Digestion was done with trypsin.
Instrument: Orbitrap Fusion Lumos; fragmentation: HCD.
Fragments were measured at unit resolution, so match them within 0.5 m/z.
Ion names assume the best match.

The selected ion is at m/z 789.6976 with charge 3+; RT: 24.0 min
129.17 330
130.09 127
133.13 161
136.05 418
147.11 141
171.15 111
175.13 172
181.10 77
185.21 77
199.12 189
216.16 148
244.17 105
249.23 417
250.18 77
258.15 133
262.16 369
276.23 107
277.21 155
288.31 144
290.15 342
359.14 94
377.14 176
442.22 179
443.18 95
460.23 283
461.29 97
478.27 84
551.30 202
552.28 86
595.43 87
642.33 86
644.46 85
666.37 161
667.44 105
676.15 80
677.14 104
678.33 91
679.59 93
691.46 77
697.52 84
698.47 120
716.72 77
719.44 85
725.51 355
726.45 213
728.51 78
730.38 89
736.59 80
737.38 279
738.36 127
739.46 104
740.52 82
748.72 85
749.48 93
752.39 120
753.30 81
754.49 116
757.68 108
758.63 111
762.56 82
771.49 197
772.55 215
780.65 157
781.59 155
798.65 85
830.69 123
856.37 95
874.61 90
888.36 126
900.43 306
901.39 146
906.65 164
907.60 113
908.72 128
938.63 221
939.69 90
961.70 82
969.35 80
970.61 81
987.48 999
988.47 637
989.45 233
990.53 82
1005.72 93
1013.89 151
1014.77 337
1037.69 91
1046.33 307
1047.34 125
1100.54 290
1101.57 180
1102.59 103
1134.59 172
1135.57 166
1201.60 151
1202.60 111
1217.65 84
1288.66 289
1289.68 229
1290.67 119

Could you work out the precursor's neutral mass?
Neutral mass = 3 × (m/z − 1.00728) = 2366.071 Da.

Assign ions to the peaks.
147.11  y1 +K
276.23  y2 +E
752.39  y6
1134.59  y9 +PER
830.69  y13++
938.63  y15++ +TD
277.21  b2 +LY
730.38  b12++
900.43  b15++ +RPS
129.17  y1-H2O
258.15  y2-H2O
691.46  b6-NH3
249.23  a2
1046.33  y17++ or b17++
136.05  immonium Y

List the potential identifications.
LYSQTDYSKM[+15.9949]PERPSYEEK
Reliability: 99%

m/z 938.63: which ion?
Peak m/z 938.63 -> y15++: the last 15 residues (TDYSKMPERPSYEEK), charge 2+.

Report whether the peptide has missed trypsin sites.
The count is 1, after K9.